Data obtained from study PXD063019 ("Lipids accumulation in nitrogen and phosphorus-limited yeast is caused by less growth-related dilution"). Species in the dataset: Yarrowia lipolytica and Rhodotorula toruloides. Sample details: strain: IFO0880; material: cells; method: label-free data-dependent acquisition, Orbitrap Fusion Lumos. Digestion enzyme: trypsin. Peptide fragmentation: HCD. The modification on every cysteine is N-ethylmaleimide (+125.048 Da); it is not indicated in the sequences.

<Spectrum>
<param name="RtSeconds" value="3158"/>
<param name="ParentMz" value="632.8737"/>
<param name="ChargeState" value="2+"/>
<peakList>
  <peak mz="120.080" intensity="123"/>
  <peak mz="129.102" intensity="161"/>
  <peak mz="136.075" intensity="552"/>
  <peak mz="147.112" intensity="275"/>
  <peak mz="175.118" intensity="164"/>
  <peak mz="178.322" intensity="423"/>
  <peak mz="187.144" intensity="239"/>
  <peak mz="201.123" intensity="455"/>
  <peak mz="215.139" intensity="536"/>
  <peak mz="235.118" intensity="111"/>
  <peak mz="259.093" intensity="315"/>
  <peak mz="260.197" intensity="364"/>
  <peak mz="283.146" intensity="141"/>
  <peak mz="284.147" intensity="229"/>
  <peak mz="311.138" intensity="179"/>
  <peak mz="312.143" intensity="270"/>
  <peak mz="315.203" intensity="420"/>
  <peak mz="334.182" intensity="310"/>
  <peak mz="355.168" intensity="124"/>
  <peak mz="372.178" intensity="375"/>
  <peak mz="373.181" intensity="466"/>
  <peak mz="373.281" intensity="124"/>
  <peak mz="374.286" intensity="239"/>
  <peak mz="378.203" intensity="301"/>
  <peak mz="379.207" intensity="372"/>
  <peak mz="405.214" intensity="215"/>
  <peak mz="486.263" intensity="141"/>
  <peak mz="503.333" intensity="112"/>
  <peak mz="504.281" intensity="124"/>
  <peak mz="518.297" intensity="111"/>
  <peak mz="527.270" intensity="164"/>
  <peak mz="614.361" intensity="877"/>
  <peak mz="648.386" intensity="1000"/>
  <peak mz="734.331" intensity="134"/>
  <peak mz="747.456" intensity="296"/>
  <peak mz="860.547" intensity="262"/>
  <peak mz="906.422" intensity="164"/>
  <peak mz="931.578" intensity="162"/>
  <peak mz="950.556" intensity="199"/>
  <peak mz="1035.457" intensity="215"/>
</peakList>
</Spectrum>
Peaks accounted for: {"147.11": "y1+", "315.20": "y3+", "648.39": "y6+", "747.46": "y7+", "860.55": "y8+", "931.58": "y9+", "334.18": "b3+", "405.21": "b4+", "518.30": "b5+", "950.56": "b9+", "129.10": "y1-H2O+", "201.12": "y2-NH3+", "136.08": "imm(Y)"}
Top hit: LGYALVPHVPAK (99%)
Modified residues: none
Chemical formula: C61H97N15O14
Precursor error: -0.9 ppm
Backbone bonds with an ion: 6 of 11
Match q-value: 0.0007